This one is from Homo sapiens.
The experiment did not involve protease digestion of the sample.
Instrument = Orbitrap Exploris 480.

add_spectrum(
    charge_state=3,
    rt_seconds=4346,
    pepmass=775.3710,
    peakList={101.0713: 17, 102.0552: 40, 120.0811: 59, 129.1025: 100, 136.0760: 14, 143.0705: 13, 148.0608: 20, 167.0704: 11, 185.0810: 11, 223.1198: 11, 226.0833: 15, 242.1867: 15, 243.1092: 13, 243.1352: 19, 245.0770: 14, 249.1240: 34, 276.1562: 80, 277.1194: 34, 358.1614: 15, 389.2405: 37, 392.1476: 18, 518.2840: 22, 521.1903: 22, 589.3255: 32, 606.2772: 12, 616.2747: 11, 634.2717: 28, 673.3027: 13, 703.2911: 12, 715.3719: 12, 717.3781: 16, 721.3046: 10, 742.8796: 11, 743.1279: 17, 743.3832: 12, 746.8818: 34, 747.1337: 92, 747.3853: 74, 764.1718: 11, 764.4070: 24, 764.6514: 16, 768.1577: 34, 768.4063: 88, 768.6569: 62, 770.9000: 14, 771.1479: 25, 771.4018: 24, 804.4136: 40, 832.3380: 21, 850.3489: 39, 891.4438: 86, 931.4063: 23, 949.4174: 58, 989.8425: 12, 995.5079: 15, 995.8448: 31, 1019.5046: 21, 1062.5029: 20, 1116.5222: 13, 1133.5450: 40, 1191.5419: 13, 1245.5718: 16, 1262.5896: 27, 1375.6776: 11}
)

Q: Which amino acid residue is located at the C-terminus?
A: Glutamate, symbol E.

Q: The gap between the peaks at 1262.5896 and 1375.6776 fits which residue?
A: Between the peaks lies a gap of 113.0880, matching leucine or isoleucine (L/I), for which the residue mass is 113.0841.

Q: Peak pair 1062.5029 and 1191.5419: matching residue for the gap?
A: Gap of 129.0390 observed, consistent with residue mass 129.0426 for glutamate (E).

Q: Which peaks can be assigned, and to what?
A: [(101.0713, "imm(Q)"), (102.0552, "imm(E)"), (120.0811, "imm(F)"), (148.0608, "y1"), (242.1867, "int. LK"), (243.1092, "int. NQ"), (243.1352, "int. EL"), (245.0770, "int. ED"), (249.1240, "a2"), (276.1562, "y2"), (277.1194, "b2"), (358.1614, "int. DEL"), (389.2405, "y3"), (392.1476, "b3"), (518.2840, "y4"), (521.1903, "b4"), (589.3255, "y5"), (606.2772, "a5"), (634.2717, "b5"), (703.2911, "b6-18"), (717.3781, "y6"), (721.3046, "b6"), (804.4136, "y7"), (832.3380, "b7-18"), (850.3489, "b7"), (891.4438, "y8"), (931.4063, "b8-18"), (949.4174, "b8"), (1019.5046, "y9"), (1062.5029, "b9"), (1116.5222, "y10-17"), (1133.5450, "y10"), (1191.5419, "b10"), (1245.5718, "y11-17"), (1262.5896, "y11"), (1375.6776, "y12")]

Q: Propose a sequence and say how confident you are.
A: FEDELSEVLENQSSQAELKE - 99%

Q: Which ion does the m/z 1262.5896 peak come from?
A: The signal at m/z 1262.5896 is annotated y11: the last 11 residues (ENQSSQAELKE), charge 1+.

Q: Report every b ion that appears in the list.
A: b2, b3, b4, b5, b6, b7, b8, b9 and b10.

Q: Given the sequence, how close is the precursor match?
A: Theoretical m/z = 775.3641, thus error = +9.0 ppm.

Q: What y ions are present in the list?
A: y1, y2, y3, y4, y5, y6, y7, y8, y9, y10, y11 and y12.